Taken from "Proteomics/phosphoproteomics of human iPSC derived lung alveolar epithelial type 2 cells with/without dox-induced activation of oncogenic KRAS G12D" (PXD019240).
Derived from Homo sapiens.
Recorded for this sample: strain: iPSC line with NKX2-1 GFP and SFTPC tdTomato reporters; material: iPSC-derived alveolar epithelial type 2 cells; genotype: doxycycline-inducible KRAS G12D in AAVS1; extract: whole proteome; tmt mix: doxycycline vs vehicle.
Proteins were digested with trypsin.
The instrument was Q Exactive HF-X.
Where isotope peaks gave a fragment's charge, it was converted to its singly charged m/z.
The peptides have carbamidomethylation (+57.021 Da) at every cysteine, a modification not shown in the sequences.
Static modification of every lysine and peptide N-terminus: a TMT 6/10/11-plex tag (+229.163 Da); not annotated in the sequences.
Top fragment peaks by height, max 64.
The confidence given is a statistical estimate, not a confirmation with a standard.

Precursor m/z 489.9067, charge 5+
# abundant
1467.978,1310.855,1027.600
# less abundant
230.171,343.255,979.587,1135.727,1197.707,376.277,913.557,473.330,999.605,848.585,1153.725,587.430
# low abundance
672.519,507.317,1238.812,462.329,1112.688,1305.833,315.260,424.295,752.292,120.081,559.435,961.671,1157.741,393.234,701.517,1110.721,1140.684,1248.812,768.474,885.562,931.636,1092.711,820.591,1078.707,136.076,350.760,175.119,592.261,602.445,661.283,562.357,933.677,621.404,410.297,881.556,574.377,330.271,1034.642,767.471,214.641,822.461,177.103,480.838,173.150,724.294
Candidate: YYKNIGLGFKTPK
Probability correct: 0.99
Alternative assignments: none in contention
Share of listed intensity explained: 31% | Bonds covered: 11 of 12 | Protein: Small ribosomal subunit protein uS17 (RPS11, P62280) | Precursor neutral mass: 2444.497 Da
Fragment annotation: 120.081 is imm F, 136.076 is imm Y, 230.171 is cleaved tag, 376.277 is y1, 393.234 is b1, 473.330 is y2, 562.357 is GFK internal, 574.377 is y3, 885.562 is a3, 913.557 is b3, 931.636 is y4, 999.605 is a4, 1027.600 is b4, 1078.707 is y5, 1112.688 is a5, 1135.727 is y6, 1140.684 is b5, 1197.707 is b6, 1248.812 is y7, 1305.833 is y8